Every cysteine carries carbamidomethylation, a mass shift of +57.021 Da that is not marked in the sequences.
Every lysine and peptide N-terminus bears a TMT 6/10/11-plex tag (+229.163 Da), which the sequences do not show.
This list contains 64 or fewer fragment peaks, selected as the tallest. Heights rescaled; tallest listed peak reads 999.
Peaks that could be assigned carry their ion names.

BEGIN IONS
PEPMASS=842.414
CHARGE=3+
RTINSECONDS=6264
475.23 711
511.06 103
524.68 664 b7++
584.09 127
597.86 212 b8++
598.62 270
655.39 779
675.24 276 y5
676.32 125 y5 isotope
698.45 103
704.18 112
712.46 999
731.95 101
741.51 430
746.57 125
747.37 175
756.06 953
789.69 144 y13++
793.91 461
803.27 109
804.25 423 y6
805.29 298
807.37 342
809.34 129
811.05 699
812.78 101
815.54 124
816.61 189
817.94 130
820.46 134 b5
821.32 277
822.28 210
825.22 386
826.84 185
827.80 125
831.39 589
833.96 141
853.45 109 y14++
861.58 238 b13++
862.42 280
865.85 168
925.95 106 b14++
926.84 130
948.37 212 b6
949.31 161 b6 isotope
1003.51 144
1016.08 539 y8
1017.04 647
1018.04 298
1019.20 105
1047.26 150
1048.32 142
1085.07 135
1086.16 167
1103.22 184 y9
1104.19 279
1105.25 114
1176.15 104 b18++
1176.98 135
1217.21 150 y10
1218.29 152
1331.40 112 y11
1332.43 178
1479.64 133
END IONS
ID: RSSFLQVFNNSPDESSYYR
Posterior probability: 99%
Modified residues: only the fixed ones
Elemental formula: C109[13C]4H166N29[15N]O36
Backbone bonds with an ion: 10 of 18
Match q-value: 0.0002
Protein match: Protein transport protein Sec23A (SEC23A, Q15436)
Protein's organism: Homo sapiens
Order taken from the database: R1-L5, P12-D13, S15-Y18

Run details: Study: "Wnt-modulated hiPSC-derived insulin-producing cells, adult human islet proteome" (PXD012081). The sample material stems from Homo sapiens. Protein digestion was performed with trypsin. MS2 spectra: CID, acquired on Orbitrap Fusion. Expect fragment mass errors of up to 0.5 m/z.